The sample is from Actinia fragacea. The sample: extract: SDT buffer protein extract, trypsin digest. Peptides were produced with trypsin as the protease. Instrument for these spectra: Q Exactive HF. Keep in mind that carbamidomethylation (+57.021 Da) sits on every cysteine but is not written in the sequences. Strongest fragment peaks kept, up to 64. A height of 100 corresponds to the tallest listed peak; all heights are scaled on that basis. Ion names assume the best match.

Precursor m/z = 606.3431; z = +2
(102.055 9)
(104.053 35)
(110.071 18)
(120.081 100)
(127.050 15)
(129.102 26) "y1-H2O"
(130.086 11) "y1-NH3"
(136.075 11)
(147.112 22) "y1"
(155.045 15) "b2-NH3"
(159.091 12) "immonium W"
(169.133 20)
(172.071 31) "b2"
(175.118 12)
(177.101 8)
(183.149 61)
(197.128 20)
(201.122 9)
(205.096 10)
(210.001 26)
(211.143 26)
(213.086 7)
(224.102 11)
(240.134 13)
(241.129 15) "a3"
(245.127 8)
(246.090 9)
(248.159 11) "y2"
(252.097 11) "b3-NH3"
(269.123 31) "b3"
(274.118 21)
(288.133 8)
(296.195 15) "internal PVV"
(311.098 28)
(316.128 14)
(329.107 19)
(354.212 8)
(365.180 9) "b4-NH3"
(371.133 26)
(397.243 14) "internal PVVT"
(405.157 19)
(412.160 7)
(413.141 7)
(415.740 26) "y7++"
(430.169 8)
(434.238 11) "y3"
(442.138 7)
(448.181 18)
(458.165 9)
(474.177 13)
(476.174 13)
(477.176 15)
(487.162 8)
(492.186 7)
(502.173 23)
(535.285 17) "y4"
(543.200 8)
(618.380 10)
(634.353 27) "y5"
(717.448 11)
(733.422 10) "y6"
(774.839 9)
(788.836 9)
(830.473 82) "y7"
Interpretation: GNPLPVVTWTK
Certainty: very high, 99%
Elemental formula: C57H90N14O15
Calculated mass: 1210.6710 Da
Matched intensity: 35%
Neutral mass: 1210.672 Da